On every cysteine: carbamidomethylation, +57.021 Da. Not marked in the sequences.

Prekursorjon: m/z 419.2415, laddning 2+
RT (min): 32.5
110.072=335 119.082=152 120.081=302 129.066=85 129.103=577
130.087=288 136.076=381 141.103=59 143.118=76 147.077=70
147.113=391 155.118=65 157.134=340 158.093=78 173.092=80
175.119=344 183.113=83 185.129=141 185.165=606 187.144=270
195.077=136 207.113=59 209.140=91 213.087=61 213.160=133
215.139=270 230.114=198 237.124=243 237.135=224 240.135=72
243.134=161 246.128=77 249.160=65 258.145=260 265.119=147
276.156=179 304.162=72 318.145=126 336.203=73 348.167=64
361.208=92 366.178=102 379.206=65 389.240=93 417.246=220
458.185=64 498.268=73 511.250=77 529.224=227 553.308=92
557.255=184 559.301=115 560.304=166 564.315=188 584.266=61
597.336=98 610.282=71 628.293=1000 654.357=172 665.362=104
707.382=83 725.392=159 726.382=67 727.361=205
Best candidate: LATYLEK
How sure: moderate, 65%
Not ruled out: YTAILEK (very low, 25%)
The fragments do not clearly separate these candidates.
Measured neutral mass: 836.468 Da
Identified fragments (first sequence):
y1-H2O+ 129.103
y1-NH3+ 130.087
immonium Y 136.076
y1+ 147.113
a2+ 157.134
b2+ 185.129
y2-H2O+ 258.145
y2+ 276.156
y3+ 389.240

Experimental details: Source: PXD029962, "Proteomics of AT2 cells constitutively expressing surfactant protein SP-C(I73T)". The biological source of the sample is Mus musculus. The sample: strain: C57BL/6J; material: isolated lung alveolar type 2 cells; genotype: wild type (WT/CreERT). Proteins were proteolysed with trypsin. Instrument used: Q Exactive HF. Fragmentation used: HCD.